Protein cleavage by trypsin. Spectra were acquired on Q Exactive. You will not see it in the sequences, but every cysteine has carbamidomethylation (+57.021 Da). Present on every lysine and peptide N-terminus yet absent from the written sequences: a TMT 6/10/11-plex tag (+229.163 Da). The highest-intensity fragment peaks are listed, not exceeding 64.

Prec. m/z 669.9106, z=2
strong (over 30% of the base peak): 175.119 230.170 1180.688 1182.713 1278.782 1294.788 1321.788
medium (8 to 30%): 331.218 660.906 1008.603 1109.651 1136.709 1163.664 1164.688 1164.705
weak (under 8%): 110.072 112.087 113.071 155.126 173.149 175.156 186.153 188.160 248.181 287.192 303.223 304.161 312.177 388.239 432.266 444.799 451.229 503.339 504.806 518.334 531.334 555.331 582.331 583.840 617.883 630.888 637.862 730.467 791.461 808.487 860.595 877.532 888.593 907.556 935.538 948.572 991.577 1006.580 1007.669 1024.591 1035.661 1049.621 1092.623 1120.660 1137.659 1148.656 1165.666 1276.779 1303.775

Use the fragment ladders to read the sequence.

A precursor at m/z 669.9106 with charge 2+ means a neutral mass of 1337.807 Da.

Start at 19.018 (water plus a proton) and follow the y series from the C-terminus:
y1 175.119: +156.101 = R
y2 304.161: +129.042 = E
y3 451.229: +147.068 = F
y4 808.487: +357.258 = K(+229.16)
y5 907.556: +99.069 = V
y6 1008.603: +101.047 = T
Gap between the last y ion and the whole peptide (MH+): 330.21 = T with the terminal +229.16

Stepping through the b ions from the N-terminus, beginning from a proton (1.007):
b1 331.218: +330.211 = T with the terminal +229.16
b2 432.266: +101.048 = T
b3 531.334: +99.068 = V
b4 888.593: +357.259 = K(+229.16)
b5 1035.661: +147.068 = F
b6 1164.705: +129.044 = E
Interval from the last b ion to the full peptide (MH+ less H2O): 156.10 = R

This spectrum was matched to TTVKFER, which has a computed mass of 1337.807 Da.

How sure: 99%
Assignments:
175.119	y1
304.161	y2
451.229	y3
808.487	y4
907.556	y5
1008.603	y6
504.806	y6^2
331.218	b1
432.266	b2
531.334	b3
888.593	b4
444.799	b4^2
1035.661	b5
518.334	b5^2
1164.705	b6
791.461	y4-NH3
991.577	y6-NH3
303.223	a1
503.339	a3
860.595	a4
1007.669	a5
1136.709	a6
660.906	parent-H2O^2
112.087	R-NH3 immonium
230.170	cleaved tag